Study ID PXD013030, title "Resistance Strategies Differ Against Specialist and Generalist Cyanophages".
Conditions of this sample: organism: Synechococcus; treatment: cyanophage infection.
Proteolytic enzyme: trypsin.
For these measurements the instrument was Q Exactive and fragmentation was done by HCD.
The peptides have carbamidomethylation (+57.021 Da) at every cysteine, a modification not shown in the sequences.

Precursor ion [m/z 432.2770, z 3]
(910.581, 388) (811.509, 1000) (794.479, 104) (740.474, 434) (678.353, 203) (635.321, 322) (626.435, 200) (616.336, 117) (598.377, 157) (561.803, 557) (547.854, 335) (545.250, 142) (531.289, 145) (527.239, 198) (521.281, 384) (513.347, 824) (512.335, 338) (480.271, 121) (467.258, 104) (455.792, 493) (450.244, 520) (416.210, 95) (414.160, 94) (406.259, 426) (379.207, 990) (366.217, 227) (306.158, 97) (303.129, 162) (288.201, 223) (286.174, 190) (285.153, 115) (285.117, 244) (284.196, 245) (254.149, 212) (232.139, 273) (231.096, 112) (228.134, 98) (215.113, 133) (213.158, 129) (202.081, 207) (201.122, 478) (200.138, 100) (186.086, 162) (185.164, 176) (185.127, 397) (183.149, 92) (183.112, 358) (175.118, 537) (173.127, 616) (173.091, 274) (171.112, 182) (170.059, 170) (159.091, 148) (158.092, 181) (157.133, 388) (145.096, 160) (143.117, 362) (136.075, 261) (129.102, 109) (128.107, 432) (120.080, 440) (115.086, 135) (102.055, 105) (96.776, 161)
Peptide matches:
#1 VTALVANLPIKR, probability 0.99
PTMs: none | Elemental formula: C59H107N17O15 | Calculated mass: 1293.8133 Da | Error: -3.2 ppm | Bonds covered: 9 of 11 | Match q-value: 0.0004 | Measured neutral mass: 1293.809 Da
Peak assignments: y1 = 175.118, y4 = 513.347, y5 = 626.435, y6 = 740.474, y7 = 811.509, y7(2+) = 406.259, y8 = 910.581, y8(2+) = 455.792, y9(2+) = 512.335, y10(2+) = 547.854, y11(2+) = 598.377, b2 = 201.122, y1-NH3 = 158.092, y3-NH3(2+) = 200.138, y7-NH3 = 794.479, b2-H2O = 183.112, b3-H2O = 254.149, a2 = 173.127, int. VA-CO = 143.117, int. TA-CO = 145.096, int. AL-CO = 157.133, int. VA = 171.112, int. TA = 173.091, int. AL = 185.127, int. LV-CO = 185.164, int. AN = 186.086, int. LV = 213.158, int. NL = 228.134, int. ALV = 284.196, int. VAN = 285.153, int. TAL = 286.174